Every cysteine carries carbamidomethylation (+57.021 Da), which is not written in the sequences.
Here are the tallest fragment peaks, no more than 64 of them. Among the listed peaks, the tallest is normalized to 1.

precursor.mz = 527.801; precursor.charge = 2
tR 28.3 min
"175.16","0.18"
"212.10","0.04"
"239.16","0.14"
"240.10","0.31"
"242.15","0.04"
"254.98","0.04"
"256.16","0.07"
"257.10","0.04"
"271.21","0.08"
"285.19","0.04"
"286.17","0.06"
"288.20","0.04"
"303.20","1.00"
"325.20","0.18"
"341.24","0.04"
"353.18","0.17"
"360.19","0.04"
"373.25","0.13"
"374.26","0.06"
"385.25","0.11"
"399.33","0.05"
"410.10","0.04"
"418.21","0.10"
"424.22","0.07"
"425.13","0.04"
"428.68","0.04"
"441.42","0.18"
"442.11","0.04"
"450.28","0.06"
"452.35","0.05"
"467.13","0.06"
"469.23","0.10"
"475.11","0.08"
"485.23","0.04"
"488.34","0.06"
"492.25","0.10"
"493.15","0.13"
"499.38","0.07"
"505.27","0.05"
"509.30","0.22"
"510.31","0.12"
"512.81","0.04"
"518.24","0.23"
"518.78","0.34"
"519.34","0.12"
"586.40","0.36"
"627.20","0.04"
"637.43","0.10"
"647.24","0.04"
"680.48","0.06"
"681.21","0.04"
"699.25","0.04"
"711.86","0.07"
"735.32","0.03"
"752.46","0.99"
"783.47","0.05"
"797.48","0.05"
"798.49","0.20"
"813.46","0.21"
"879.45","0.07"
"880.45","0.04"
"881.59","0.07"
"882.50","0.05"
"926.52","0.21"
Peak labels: y1 at 175.16, b2 at 242.15, y2-NH3 at 286.17, y2 at 303.20, y3 at 418.21, b4-NH3 at 452.35, b4 at 469.23, precursor-H2O++ at 518.78, y5 at 586.40, b6 at 637.43, b7 at 752.46, y7 at 813.46, y8 at 926.52
Top hit: KLNLPADQR
How sure: almost certain
Modified residues: none
Elemental formula: C45H79N15O14
Calculated monoisotopic mass: 1053.5931 Da
Matched intensity: 47%
Bonds covered: 6 of 8
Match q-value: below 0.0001
Source protein: Large ribosomal subunit protein bL17c (AB1Y20_016453, A0AB34IF81)
Observed mass: 1053.587 Da
Stretches of unproven order: N3-L4, P5-A6

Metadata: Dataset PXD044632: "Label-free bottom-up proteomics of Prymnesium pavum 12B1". Sample from Prymnesium parvum. Experimental condition: strain: 12B1; material: lyophilized cell pellet; extract: tryptic peptides (urea/SDS lysate). Digest: trypsin. Fragmentation was carried out by CID, with Orbitrap Fusion as the instrument. Fragments were measured at unit resolution, so match them within 0.5 m/z.